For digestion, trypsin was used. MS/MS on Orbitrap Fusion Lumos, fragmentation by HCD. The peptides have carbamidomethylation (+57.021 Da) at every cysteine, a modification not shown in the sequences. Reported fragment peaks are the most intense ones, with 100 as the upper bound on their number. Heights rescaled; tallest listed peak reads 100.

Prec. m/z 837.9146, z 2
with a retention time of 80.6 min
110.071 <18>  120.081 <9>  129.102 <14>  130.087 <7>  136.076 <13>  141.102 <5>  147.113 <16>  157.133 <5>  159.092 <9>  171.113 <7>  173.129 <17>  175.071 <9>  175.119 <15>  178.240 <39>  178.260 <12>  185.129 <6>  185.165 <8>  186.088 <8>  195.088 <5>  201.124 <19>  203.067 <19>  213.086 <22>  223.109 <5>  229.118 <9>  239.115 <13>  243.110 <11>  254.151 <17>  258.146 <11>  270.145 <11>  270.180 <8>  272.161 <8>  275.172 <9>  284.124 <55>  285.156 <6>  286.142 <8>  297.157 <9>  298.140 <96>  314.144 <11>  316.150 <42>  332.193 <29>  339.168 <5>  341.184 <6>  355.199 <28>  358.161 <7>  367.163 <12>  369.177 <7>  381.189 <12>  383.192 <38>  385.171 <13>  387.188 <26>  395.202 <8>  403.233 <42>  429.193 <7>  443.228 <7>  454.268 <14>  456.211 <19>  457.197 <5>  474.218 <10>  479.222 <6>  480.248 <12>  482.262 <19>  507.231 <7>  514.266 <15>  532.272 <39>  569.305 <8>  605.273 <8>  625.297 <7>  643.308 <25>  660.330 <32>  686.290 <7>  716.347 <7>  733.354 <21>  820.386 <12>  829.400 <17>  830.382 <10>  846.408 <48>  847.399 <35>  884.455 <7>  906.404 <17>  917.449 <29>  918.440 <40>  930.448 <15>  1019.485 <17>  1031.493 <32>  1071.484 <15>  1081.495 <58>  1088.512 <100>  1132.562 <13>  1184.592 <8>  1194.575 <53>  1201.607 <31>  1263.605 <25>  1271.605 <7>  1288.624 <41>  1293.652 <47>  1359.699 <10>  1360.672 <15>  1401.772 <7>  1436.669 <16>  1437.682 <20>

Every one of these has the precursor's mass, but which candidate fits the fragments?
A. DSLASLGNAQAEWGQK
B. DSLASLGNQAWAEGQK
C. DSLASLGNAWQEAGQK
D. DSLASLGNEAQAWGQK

DSLASLGNAWQEAGQK, labeled C. b and y ions that find a matching peak: 14 for A, 13 for B, 17 for C and 12 for D.

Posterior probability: 90%
Identified fragments:
- y10, 1088.512
- b3-H2O, 298.140
- y7, 846.408
- y4, 403.233
- b3, 316.150
- y12, 1288.624
- y5, 532.272
- y6, 660.330
- y9, 1031.493
- y11, 1201.607
- y3, 332.193
- y8, 917.449
- b4, 387.188
- y6-NH3, 643.308
- b5-H2O, 456.211
- b2, 203.067
- internal SL, 201.124
- internal SL-CO, 173.129
- b9, 829.400
- internal SLA-H2O, 254.151
- y1, 147.113
- y10-NH3, 1071.484
- y5-H2O, 514.266
- y1-H2O, 129.102
- y2-NH3, 258.146
- internal GNA, 243.110
- b5, 474.218
- y2, 275.172
- a2, 175.071
- imm(W), 159.092
- internal NA, 186.088
- internal SLA, 272.161
- y12-NH3, 1271.605
- internal LG, 171.113
- b4-H2O, 369.177
- y1-NH3, 130.087
- internal LGN, 285.156
- internal LA, 185.129
- internal LA-CO, 157.133